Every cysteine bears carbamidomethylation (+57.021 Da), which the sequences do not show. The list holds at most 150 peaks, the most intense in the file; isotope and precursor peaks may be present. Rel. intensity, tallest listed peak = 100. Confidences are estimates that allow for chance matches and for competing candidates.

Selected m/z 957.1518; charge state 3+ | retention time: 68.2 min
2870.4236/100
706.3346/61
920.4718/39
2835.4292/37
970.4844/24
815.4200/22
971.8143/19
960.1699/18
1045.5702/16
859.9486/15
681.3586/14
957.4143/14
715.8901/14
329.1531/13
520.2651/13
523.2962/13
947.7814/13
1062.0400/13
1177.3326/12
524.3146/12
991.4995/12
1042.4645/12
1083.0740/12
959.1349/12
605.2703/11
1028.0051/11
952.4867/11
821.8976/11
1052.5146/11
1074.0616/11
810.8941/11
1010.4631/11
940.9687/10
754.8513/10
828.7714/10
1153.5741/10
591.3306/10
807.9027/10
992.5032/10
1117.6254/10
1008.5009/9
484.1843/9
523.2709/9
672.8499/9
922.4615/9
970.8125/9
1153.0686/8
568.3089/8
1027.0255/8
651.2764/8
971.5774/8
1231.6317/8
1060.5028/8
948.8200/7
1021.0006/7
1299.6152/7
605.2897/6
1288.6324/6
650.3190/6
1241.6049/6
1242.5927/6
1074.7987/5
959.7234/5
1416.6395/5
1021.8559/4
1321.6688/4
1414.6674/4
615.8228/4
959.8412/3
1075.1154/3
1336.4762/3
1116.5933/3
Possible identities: {"KFNLSNEIVANGGLNGSYATITTADGNK": 0.90}
PTMs: none
Calculated monoisotopic mass: 2868.4254 Da
Precursor mass error: +2.9 ppm
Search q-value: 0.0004
Neutral mass: 2868.434 Da
Matched peaks:
| m/z | ion |
|---|---|
| 605.2897 | y6 |
| 706.3346 | y7 |
| 920.4718 | y9 |
| 991.4995 | y10 |
| 1241.6049 | y12 |
| 1045.5702 | b9 |
| 523.2962 | b9(2+) |
| 1116.5933 | b10 |
| 615.8228 | b11(2+) |
| 672.8499 | b13(2+) |
| 754.8513 | y15-17(2+) |
| 1231.6317 | y25-18(2+) |
| 1288.6324 | y26-18(2+) |
| 815.4200 | b7-18 |
| 1074.0616 | b21-17(2+) |
| 992.5032 | y10 M+1 |

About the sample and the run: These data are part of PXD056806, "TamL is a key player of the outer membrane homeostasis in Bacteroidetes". The sample under study is from Flavobacterium johnsoniae. Sample details: medium: CYE medium. Digestion was done with trypsin. Source instrument: timsTOF Pro.